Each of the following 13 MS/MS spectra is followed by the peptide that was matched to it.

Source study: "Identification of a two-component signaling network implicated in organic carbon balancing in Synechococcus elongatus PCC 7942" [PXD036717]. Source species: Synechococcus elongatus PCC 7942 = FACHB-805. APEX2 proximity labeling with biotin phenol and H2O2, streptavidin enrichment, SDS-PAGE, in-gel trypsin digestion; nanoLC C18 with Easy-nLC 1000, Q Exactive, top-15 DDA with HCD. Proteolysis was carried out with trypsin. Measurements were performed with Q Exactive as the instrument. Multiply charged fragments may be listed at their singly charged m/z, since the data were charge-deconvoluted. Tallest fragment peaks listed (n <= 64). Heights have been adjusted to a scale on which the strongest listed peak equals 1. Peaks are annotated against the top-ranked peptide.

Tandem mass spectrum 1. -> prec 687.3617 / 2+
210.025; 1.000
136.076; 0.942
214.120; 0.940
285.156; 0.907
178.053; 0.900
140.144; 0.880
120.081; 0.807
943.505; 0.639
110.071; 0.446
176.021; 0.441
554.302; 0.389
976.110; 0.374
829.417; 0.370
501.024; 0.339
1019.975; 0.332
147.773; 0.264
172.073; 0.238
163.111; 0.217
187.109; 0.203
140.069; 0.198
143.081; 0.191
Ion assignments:
829.417,y8
214.120,b2
285.156,b3
120.081,immonium F
Candidate peptides: {"VNAFLAQSPEAAR": "highly likely"}
Elemental formula: C60H96N18O19; Backbone bonds with an ion: 3 of 12; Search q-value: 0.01

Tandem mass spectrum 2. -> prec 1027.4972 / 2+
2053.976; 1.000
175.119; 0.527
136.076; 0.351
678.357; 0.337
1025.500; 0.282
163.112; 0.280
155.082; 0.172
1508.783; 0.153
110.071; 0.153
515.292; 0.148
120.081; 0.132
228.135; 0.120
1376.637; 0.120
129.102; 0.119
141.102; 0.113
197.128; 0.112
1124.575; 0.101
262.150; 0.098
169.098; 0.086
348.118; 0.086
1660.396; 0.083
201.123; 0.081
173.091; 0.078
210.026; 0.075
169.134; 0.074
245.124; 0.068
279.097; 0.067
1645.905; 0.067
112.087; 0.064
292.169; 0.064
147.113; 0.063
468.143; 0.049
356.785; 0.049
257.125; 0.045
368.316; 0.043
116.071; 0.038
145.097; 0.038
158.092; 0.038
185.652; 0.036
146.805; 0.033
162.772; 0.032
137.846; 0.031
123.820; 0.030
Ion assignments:
175.119,y1
262.150,y2
515.292,y5
678.357,y6
1025.500,y9
1124.575,y10
1508.783,y13
173.091,b2
1376.637,b12
158.092,y1-NH3
245.124,y2-NH3
155.082,b2-H2O
145.097,a2
2053.976,precursor
169.134,internal PV-CO
197.128,internal PV
112.087,immonium R-NH3
120.081,immonium F
136.076,immonium Y
Candidate peptides: {"ATEEDVREVFAEYGPVSR": "highly likely"}
Elemental formula: C89H136N24O32; Backbone bonds with an ion: 8 of 17; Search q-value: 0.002

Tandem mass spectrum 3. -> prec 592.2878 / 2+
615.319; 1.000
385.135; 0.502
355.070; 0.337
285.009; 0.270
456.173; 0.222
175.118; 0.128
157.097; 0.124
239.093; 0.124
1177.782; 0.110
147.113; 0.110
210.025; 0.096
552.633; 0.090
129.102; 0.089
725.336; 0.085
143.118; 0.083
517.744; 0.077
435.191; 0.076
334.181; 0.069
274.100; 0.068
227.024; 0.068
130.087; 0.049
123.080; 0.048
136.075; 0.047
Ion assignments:
175.118,y1
615.319,y5
385.135,b4
456.173,b5
Candidate peptides: {"(pyro)-QASDAIPQQSR": "highly likely"}
Elemental formula: C48H78N16O19; Backbone bonds with an ion: 4 of 10; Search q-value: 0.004

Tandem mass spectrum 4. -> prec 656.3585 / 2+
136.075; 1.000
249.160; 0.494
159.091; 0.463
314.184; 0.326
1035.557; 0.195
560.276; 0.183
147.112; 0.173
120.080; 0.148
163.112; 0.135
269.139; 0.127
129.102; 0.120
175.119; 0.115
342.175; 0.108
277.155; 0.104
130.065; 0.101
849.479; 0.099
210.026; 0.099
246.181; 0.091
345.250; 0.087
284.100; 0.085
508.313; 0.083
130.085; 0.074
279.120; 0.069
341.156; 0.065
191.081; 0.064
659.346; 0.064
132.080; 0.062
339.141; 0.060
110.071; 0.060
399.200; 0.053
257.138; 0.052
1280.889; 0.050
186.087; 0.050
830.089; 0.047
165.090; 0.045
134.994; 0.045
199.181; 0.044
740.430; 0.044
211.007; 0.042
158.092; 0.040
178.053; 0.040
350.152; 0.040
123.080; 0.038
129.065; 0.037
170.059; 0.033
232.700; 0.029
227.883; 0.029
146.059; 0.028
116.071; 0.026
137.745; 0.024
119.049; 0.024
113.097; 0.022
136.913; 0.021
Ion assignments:
147.112,y1
246.181,y2
345.250,y3
508.313,y4
849.479,y7
1035.557,y8
277.155,b2
129.102,y1-H2O
130.085,y1-NH3
249.160,a2
342.175,internal NNL
350.152,internal YW
136.075,immonium Y
159.091,immonium W
Candidate peptides: {"LYWNNLYVVK": "almost certain"}
Elemental formula: C65H94N14O15; Backbone bonds with an ion: 6 of 9; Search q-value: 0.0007

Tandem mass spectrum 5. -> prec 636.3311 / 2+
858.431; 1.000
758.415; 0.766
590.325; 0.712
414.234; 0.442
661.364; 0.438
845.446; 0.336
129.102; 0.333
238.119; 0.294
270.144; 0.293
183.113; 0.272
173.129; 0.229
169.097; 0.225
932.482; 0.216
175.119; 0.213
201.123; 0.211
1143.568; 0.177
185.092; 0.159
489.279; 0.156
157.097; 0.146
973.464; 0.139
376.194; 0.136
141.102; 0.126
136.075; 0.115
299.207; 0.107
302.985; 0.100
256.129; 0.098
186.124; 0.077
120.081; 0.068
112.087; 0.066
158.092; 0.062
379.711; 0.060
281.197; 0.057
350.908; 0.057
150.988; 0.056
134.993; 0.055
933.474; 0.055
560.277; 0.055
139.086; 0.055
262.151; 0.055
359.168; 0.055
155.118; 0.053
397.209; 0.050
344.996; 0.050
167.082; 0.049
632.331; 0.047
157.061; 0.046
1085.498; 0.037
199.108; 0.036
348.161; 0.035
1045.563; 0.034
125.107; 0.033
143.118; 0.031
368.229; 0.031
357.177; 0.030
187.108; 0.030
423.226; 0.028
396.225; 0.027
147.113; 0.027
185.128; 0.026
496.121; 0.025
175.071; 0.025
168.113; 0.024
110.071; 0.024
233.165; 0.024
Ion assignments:
175.119,y1
632.331,y6
858.431,y8
973.464,y9
1143.568,y11
186.124,b2
299.207,b3
414.234,b4
158.092,y1-NH3
168.113,b2-H2O
169.097,b2-NH3
281.197,b3-H2O
396.225,b4-H2O
397.209,b4-NH3
112.087,immonium R-NH3
Candidate peptides: {"KGIDPEEVSAAR": "almost certain"}
Elemental formula: C53H90N16O20; Backbone bonds with an ion: 6 of 11; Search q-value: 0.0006

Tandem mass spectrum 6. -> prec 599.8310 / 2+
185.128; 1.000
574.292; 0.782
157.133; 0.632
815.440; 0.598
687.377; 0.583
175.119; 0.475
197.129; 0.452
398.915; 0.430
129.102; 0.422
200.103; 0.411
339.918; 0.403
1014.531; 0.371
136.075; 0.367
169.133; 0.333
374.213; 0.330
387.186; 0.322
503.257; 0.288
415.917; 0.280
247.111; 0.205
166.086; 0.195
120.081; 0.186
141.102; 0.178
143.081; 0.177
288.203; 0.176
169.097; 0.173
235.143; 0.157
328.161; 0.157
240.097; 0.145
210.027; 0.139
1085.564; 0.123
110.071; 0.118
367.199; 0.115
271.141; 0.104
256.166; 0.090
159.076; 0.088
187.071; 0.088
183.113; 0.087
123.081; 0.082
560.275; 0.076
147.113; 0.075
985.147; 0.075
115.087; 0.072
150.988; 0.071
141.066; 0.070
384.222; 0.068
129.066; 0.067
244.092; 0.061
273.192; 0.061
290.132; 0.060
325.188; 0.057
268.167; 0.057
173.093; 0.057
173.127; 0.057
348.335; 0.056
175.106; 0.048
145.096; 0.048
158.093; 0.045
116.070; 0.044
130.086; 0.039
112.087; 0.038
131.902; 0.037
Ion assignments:
175.119,y1
374.213,y3
503.257,y4
574.292,y5
687.377,y6
815.440,y7
1014.531,y9
1085.564,y10
185.128,b2
256.166,b3
384.222,b4
158.093,y1-NH3
367.199,b4-NH3
157.133,a2
115.087,internal AA-CO
143.081,internal AA
200.103,internal AQ
271.141,internal AAQ
328.161,internal AQQ
112.087,immonium R-NH3
Candidate peptides: {"IAAQQLAEAQR": "almost certain"}
Elemental formula: C50H87N17O17; Backbone bonds with an ion: 9 of 10; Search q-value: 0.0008

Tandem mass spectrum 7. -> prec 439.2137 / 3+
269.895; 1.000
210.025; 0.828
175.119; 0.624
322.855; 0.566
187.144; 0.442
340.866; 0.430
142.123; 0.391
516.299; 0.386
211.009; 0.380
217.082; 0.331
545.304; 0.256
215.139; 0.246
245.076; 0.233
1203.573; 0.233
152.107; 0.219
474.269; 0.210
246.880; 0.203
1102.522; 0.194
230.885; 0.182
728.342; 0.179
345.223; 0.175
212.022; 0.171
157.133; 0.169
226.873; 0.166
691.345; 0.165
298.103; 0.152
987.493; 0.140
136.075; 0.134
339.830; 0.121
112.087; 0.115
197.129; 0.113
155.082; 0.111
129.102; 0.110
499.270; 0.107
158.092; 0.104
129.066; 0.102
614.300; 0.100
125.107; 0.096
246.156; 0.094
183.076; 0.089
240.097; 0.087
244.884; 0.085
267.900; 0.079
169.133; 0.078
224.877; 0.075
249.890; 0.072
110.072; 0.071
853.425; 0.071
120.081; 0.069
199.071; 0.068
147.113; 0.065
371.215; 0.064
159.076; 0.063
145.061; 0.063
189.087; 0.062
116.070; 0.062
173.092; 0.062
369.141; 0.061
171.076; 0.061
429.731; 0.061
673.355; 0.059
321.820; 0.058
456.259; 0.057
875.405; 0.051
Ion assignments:
175.119,y1
246.156,y2
345.223,y3
474.269,y4
545.304,y5
673.355,y6
158.092,y1-NH3
456.259,y4-H2O
183.076,b2-H2O
298.103,b3-H2O
369.141,b4-H2O
173.092,a2
112.087,immonium R-NH3
Candidate peptides: {"EADAQQQAEVAR": "almost certain"}
Elemental formula: C52H86N18O22; Backbone bonds with an ion: 6 of 11; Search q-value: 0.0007

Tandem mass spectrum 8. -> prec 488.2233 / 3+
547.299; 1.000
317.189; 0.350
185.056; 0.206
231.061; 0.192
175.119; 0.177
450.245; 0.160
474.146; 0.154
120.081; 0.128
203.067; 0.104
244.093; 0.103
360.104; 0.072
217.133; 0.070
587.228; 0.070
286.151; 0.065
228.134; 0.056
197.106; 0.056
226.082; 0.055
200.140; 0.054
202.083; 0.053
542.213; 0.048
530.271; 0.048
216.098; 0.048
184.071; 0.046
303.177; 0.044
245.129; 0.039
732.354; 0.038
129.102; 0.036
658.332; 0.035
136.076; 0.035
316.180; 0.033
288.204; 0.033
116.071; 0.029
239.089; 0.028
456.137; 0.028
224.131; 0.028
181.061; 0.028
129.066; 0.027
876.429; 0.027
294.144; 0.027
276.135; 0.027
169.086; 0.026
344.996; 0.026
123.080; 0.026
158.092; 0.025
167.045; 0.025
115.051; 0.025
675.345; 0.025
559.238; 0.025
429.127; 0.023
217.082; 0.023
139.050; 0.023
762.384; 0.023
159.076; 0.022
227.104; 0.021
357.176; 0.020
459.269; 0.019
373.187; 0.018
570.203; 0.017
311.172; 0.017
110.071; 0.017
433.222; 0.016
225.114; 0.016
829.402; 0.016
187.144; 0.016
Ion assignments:
175.119,y1
303.177,y2
450.245,y3
547.299,y4
762.384,y6
876.429,y7
231.061,b2
360.104,b3
474.146,b4
587.228,b5
158.092,y1-NH3
286.151,y2-NH3
433.222,y3-NH3
530.271,y4-NH3
658.332,y5-NH3
373.187,y6-NH3 2+
456.137,b4-H2O
570.203,b5-NH3
203.067,a2
559.238,a5
184.071,internal NS-H2O
200.140,internal NI-CO
202.083,internal NS
216.098,internal SQ
217.133,internal PF-CO
226.082,internal EN-H2O
228.134,internal NI
244.093,internal EN
245.129,internal PF
276.135,internal FQ
357.176,internal ENI
120.081,immonium F
Candidate peptides: {"DDENINSQPFQR": "almost certain"}
Elemental formula: C60H91N19O24; Backbone bonds with an ion: 9 of 11; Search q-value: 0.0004

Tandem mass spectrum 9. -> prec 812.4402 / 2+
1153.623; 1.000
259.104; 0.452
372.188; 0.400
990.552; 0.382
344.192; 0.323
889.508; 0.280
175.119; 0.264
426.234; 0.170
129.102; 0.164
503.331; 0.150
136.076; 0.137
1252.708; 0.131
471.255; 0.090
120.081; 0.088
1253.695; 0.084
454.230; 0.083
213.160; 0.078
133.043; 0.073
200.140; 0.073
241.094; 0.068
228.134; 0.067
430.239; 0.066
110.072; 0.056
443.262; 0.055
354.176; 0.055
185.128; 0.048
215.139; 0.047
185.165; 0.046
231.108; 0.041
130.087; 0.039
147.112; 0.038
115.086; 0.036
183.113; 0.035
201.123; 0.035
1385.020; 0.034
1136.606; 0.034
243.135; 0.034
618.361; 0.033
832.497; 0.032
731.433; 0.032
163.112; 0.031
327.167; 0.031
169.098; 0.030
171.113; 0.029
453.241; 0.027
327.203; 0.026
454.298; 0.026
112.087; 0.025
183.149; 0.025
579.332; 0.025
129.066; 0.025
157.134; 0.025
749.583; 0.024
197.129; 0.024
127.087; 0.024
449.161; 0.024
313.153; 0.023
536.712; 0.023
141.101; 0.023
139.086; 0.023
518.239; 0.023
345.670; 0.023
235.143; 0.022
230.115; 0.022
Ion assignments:
175.119,y1
503.331,y4
618.361,y5
731.433,y6
832.497,y7
889.508,y8
990.552,y9
1153.623,y10
1252.708,y11
259.104,b3
372.188,b4
471.255,b5
1136.606,y10-NH3
241.094,b3-H2O
354.176,b4-H2O
453.241,b5-H2O
454.230,b5-NH3
231.108,a3
344.192,a4
443.262,a5
183.113,internal SL-H2O
185.165,internal LV-CO
197.129,internal TL-H2O
200.140,internal NL-CO
201.123,internal SL
213.160,internal LV
215.139,internal TL
228.134,internal NL
327.203,internal NLV
112.087,immonium R-NH3
136.076,immonium Y
Candidate peptides: {"GSNLVYTGTLDSLKR": "almost certain"}
Elemental formula: C70H118N20O24; Backbone bonds with an ion: 10 of 14; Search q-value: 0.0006

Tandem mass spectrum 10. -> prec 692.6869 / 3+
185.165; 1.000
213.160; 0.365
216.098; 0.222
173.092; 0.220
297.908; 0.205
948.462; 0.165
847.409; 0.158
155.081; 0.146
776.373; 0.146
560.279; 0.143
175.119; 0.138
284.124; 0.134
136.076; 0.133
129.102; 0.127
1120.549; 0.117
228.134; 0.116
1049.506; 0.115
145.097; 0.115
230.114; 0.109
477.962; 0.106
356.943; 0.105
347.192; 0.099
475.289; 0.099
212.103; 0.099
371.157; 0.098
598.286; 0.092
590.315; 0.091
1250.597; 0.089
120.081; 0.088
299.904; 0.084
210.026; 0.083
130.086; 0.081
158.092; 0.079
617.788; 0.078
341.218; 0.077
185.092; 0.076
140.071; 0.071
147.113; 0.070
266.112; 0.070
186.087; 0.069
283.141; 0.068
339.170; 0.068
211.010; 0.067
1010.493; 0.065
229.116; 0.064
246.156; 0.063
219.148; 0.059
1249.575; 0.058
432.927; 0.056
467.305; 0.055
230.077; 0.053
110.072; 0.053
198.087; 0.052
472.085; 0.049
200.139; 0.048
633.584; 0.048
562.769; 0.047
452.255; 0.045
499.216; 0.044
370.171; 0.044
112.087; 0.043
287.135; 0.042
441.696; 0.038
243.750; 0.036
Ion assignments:
147.113,y1
347.192,y3
475.289,y4
590.315,y5
776.373,y7
847.409,y8
948.462,y9
1049.506,y10
1120.549,y11
1249.575,y12
213.160,b2
341.218,b3
129.102,y1-H2O
130.086,y1-NH3
185.165,a2
287.135,internal ASQ
Candidate peptides: {"LVQTASQVEATTAADDKAEK": "almost certain"}
Elemental formula: C86H146N24O35; Backbone bonds with an ion: 12 of 19; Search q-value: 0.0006

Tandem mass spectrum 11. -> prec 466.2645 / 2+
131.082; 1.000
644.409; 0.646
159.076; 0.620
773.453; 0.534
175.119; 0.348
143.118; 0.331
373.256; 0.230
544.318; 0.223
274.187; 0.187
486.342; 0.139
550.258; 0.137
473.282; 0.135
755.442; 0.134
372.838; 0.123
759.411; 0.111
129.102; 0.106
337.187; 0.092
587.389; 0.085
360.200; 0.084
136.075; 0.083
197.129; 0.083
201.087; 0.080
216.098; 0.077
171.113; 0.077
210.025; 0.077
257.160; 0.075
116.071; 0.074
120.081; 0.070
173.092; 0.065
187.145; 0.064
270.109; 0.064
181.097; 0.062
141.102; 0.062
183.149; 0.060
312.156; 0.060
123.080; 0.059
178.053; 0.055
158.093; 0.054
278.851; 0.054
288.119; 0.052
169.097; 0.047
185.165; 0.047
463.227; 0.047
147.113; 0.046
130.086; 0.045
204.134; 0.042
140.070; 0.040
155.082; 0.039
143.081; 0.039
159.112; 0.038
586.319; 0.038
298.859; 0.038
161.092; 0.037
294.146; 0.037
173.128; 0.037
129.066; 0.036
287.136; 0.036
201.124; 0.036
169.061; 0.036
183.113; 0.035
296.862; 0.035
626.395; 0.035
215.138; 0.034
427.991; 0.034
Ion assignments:
175.119,y1
274.187,y2
373.256,y3
486.342,y4
587.389,y5
644.409,y6
773.453,y7
159.076,b2
288.119,b3
158.093,y1-NH3
257.160,y2-NH3
626.395,y6-H2O
755.442,y7-H2O
270.109,b3-H2O
131.082,a2
173.092,internal AE-CO
187.145,internal TL-CO
197.129,internal TL-H2O
201.087,internal AE
215.138,internal TL
Candidate peptides: {"SAEGTLVVR": "almost certain"}
Elemental formula: C39H70N12O14; Backbone bonds with an ion: 7 of 8; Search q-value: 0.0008

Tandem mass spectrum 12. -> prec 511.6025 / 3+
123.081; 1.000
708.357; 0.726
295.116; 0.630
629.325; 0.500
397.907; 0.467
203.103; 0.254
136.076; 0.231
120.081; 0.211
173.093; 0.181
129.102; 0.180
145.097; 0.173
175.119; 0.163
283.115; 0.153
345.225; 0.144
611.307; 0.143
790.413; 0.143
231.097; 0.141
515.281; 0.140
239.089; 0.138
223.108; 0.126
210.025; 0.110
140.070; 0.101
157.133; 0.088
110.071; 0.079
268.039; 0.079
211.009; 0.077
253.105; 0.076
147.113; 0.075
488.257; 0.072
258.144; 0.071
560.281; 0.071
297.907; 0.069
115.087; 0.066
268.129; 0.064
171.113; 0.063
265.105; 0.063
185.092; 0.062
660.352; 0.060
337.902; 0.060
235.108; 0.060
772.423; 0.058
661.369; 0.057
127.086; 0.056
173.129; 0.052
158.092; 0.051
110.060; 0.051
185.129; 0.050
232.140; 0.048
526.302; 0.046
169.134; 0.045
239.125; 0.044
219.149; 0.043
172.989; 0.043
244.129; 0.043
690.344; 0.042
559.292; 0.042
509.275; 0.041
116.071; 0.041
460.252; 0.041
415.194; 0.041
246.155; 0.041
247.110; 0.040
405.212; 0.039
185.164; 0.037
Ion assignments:
147.113,y1
611.307,y5
708.357,y6
173.093,b2
515.281,b5
258.144,b5 2+
629.325,b6
129.102,y1-H2O
405.212,y3-H2O
690.344,y6-H2O
145.097,a2
120.081,immonium F
Candidate peptides: {"ATVDKNPVPTSFEK": "highly likely"}
Elemental formula: C68H109N17O23; Backbone bonds with an ion: 6 of 13; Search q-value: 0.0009

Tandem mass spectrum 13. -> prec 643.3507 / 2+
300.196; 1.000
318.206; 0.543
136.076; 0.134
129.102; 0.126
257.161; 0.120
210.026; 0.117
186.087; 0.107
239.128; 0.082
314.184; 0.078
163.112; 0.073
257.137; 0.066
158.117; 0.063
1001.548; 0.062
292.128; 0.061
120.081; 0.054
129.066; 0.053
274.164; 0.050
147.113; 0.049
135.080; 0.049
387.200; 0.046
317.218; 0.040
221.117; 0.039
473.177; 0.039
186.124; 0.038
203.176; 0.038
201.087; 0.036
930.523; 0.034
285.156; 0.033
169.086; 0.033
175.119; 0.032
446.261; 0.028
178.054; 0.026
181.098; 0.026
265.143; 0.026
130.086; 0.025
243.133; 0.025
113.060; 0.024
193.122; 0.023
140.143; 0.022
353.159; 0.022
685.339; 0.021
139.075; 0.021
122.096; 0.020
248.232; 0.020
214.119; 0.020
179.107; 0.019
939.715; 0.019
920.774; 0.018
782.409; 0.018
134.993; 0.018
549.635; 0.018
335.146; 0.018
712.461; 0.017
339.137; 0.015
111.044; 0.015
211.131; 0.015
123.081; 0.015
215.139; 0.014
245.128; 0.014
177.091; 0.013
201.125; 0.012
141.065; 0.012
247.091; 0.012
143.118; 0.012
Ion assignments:
147.113,y1
317.218,y3
446.261,y4
930.523,y8
1001.548,y9
129.066,b2
186.087,b3
285.156,b4
129.102,y1-H2O
130.086,y1-NH3
257.161,a4
214.119,internal GGV
Candidate peptides: {"AGGVAEEIIEAVK": "almost certain"}
Elemental formula: C56H96N14O20; Backbone bonds with an ion: 7 of 12; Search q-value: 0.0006